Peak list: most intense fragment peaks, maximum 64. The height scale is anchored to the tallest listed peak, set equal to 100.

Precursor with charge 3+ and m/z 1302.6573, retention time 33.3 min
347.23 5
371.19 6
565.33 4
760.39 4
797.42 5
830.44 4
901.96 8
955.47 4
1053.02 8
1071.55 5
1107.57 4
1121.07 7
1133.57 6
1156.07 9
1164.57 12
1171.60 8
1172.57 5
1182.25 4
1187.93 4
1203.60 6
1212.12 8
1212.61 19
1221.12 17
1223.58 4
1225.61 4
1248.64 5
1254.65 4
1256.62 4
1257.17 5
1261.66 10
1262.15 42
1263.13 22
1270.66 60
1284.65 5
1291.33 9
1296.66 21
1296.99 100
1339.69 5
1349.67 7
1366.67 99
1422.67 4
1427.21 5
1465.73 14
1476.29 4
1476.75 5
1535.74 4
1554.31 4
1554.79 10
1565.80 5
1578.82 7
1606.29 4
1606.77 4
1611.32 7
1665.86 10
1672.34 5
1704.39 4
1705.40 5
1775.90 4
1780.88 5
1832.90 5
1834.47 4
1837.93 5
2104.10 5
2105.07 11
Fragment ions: 1296.99 (precursor-17(3+)), 1366.67 (y13), 1270.66 (b23(2+)), 1262.15 (b23-17(2+)), 1296.66 (precursor-18(3+)), 1212.61 (b22-17(2+)), 1221.12 (b22(2+)), 1465.73 (y14), 1164.57 (b21(2+)), 1261.66 (b23-18(2+)), 1665.86 (y16), 1156.07 (b21-17(2+)), 901.96 (y17(2+)), 1212.12 (b22-18(2+)), 1121.07 (b20(2+)), 1578.82 (y15), 1349.67 (y13-17), 371.19 (b3), 1565.80 (b14), 347.23 (y3), 2104.10 (b19), 1832.90 (y34(2+)), 1339.69 (b12), 955.47 (b9), 565.33 (y5), 1554.31 (y29(2+))
Peptide call: QLEEGELGVVERPEPAQIEHSLVPSAAAEQM(ox)FALSK, 0.85; alternatively QLEEGELGVVERPEPAQIEHSLVPSSAAEQMFALSK, 0.05
The fragments do not clearly separate these candidates.
Mods: oxidation on M31 | Monoisotopic mass: 3904.9517 Da | Precursor mass error: -0.4 ppm | Share of listed intensity explained: 69% | Bond coverage: 13 of 35 | Observed mass: 3904.950 Da | Order not fixed by the main ion series: Q1-L2, E4-L7, G8-V9, V10-R12, P13-E14, P15-E19, P24-M31, F32-A33, L34-K36

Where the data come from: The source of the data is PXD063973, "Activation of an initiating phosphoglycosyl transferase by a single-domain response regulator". The sample under study is from Myxococcus xanthus DK 1622. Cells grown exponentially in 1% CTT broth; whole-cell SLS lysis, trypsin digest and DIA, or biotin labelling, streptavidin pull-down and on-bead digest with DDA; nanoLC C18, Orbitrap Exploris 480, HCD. The enzyme used for digestion was trypsin. Which instrument and fragmentation? Orbitrap Exploris 480 and HCD.